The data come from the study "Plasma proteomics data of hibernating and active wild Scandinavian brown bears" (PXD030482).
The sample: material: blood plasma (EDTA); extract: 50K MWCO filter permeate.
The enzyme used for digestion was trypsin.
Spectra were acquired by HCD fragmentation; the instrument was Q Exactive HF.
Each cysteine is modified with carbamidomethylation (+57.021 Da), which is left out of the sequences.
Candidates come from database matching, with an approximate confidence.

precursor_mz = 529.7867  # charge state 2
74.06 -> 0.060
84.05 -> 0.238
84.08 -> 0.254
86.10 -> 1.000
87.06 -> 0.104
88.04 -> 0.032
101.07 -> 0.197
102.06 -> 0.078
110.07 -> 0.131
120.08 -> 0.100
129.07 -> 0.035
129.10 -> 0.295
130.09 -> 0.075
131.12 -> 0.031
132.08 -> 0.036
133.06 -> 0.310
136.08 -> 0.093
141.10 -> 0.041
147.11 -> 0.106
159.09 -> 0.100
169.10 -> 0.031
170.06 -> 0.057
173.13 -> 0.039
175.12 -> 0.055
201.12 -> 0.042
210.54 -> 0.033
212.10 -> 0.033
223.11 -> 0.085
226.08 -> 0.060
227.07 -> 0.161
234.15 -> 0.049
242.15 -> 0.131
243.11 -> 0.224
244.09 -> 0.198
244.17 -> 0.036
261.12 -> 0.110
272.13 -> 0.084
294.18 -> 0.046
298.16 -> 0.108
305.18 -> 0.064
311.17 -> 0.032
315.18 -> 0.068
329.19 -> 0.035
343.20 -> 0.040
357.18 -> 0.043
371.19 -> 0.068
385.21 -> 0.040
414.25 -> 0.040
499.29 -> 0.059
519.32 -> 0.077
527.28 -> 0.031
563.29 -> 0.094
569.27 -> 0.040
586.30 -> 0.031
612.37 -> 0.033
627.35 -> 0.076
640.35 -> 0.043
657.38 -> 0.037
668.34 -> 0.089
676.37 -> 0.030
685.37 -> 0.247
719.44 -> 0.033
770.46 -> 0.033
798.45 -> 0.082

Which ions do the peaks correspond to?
{"133.06": "y(1) +N", "261.12": "y(2) +Q", "315.18": "b(2) +WK", "414.25": "b(3) +V", "586.30": "b(5) +DG", "685.37": "b(6) +V", "798.45": "b(7) +I", "243.11": "y(2)-18", "244.09": "y(2)-17", "357.18": "y(3)-17", "298.16": "b(2)-17", "569.27": "b(5)-17", "668.34": "b(6)-17", "657.38": "a(6)", "770.46": "a(7)", "272.13": "internal VDG", "343.20": "internal KVD", "371.19": "internal VDGV", "385.21": "internal DGVI", "84.05": "immonium Q-17", "84.08": "immonium K-17", "86.10": "immonium L/I", "87.06": "immonium N", "88.04": "immonium D", "101.07": "immonium Q", "159.09": "immonium W"}

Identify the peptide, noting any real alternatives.
WKVDGVIQN [very strong, 99%]

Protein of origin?
Immunoglobulin kappa constant (IGKC, A0A452S7L6, Ursus americanus), residues 54 to 62 (shared; other genes: 1).